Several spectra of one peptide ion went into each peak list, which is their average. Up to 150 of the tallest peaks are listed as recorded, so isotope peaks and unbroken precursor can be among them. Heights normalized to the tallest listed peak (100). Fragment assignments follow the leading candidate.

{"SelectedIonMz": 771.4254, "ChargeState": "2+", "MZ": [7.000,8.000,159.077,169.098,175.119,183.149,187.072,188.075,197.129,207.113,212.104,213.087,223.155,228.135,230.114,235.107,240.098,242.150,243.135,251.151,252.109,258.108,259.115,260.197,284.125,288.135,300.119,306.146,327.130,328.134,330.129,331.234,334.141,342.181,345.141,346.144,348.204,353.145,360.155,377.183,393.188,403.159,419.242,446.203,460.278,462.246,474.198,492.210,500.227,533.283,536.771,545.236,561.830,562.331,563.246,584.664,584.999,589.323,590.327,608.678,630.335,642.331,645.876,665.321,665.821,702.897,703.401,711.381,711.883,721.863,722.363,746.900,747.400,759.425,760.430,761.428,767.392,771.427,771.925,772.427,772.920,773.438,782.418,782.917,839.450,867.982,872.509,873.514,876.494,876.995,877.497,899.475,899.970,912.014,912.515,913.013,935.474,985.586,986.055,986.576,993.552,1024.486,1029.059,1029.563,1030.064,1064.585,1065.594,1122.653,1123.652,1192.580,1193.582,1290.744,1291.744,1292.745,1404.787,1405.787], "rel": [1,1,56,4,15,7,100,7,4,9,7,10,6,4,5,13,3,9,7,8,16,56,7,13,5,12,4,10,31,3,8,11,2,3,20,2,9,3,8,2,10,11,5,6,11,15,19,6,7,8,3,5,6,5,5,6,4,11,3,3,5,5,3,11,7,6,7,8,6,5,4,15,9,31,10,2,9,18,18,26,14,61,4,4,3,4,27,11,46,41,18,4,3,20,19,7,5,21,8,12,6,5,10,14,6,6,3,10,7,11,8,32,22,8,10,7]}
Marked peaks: b2 at 252.11 | y2 at 260.20 | int(EEA) at 330.13 | y3 at 331.23 | int(PAHL) at 419.24 | y4 at 460.28 | b10-17^2 at 533.28 | y10^2 at 561.83 | y10^2 isotope at 562.33 | y5 at 589.32 | y5 isotope at 590.33 | y12^2 at 645.88 | y13^2 at 702.90 | y13^2 isotope at 703.40 | y7 at 759.43 | y7 isotope at 760.43 | y7 2nd isotope at 761.43 | p^2 at 771.43 | p^2 isotope at 771.93 | p^2 2nd isotope at 772.43 | p^2 3rd isotope at 772.92 | y8 at 872.51 | y8 isotope at 873.51 | y9 at 985.59 | y9 isotope at 986.58 | y10 at 1122.65 | y10 isotope at 1123.65 | y12 at 1290.74 | y12 isotope at 1291.74 | y12 2nd isotope at 1292.75 | y13 at 1404.79 | y13 isotope at 1405.79
Plausible peptides:
1. HNPAHLIGIEEALK | confident
PTMs: none
Matched intensity: 30%
Backbone bonds with an ion: 10 of 13
Residues the ladder does not order: P3-A4, G8-I9, L13-K14

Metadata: In terms of species, the sample is from Escherichia coli. The technique used to fragment the peptides was HCD.